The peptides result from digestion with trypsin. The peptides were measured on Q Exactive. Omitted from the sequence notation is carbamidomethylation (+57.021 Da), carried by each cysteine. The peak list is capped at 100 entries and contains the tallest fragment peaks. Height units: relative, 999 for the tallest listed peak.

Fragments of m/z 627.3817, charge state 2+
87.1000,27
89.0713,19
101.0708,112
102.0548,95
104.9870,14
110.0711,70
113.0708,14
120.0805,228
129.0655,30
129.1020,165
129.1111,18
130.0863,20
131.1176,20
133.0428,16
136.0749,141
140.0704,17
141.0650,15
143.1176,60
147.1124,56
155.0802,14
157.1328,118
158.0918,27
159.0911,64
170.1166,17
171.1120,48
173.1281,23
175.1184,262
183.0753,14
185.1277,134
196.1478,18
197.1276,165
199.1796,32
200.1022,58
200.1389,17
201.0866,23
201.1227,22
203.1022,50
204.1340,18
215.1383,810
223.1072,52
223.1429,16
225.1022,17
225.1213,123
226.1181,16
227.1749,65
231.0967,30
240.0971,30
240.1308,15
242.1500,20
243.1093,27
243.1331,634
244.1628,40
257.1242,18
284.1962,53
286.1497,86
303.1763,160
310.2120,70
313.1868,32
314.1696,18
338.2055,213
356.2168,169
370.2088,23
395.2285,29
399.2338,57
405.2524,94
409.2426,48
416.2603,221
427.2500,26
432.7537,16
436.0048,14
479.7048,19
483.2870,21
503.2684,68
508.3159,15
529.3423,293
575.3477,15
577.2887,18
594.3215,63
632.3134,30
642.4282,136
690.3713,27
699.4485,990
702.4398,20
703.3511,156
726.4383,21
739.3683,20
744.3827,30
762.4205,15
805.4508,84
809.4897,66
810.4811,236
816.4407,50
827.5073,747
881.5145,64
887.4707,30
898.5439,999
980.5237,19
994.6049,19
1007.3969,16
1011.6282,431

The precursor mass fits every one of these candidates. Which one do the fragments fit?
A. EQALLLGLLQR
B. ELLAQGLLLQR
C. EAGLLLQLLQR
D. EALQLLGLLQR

B = ELLAQGLLLQR. Matches among the b and y ions: 5 for A, 12 for B, 5 for C and 7 for D.

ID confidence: 99%
Marked peaks: 175.1184 = y1 +R | 303.1763 = y2 +Q | 416.2603 = y3 +L | 529.3423 = y4 +L | 642.4282 = y5 +L | 699.4485 = y6 +G | 827.5073 = y7 +Q | 898.5439 = y8 +A | 1011.6282 = y9 +L | 243.1331 = b2 +EL | 356.2168 = b3 +L | 427.2500 = b4 +A | 158.0918 = y1-NH3 | 286.1497 = y2-NH3 | 399.2338 = y3-NH3 | 810.4811 = y7-NH3 | 881.5145 = y8-NH3 | 994.6049 = y9-NH3 | 225.1213 = b2-H2O | 338.2055 = b3-H2O | 409.2426 = b4-H2O | 594.3215 = b6-H2O | 102.0548 = a1 | 215.1383 = a2 | 143.1176 = internal-GL-CO | 157.1328 = internal-LA-CO | 171.1120 = internal-GL | 185.1277 = internal-LA | 199.1796 = internal-LL-CO | 200.1022 = internal-AQ | 227.1749 = internal-LL | 242.1500 = internal-LQ | 257.1242 = internal-AQG | 284.1962 = internal-GLL | 313.1868 = internal-LAQ | 370.2088 = internal-LAQG | 101.0708 = immonium Q